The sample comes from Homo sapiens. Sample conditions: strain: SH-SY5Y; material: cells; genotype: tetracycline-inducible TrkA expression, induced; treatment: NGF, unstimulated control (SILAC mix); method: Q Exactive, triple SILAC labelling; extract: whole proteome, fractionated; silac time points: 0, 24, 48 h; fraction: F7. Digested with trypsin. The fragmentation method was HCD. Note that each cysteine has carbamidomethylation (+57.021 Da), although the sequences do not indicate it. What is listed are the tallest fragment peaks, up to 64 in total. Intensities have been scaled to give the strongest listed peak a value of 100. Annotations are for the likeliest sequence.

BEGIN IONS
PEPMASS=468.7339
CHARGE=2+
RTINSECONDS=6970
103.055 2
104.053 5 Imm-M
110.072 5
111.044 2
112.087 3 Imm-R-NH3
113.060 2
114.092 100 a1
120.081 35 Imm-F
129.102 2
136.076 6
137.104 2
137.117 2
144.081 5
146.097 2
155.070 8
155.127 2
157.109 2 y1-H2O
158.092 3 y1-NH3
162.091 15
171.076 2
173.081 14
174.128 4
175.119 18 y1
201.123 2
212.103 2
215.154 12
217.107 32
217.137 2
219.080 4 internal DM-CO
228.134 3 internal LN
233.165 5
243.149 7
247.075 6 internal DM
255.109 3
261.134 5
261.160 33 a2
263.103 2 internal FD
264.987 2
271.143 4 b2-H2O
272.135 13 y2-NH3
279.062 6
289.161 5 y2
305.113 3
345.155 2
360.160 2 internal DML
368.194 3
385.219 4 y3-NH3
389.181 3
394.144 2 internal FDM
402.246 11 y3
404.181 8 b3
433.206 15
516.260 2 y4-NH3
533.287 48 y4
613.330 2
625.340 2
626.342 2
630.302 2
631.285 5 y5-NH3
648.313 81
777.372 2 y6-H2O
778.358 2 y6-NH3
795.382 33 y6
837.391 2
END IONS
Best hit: [Acetyl]-VFDMLNR
Confidence: very strong, 99%
Lower-ranked matches: none in contention
PTMs: acetylation on the N-terminus | Elemental formula: C41H65N11O12S | Calculated monoisotopic mass: 935.4535 Da | Error: -0.3 ppm | Cleavages seen: 5 of 6 | Precursor neutral mass: 935.453 Da | Residues whose order the peaks leave open: F2-D3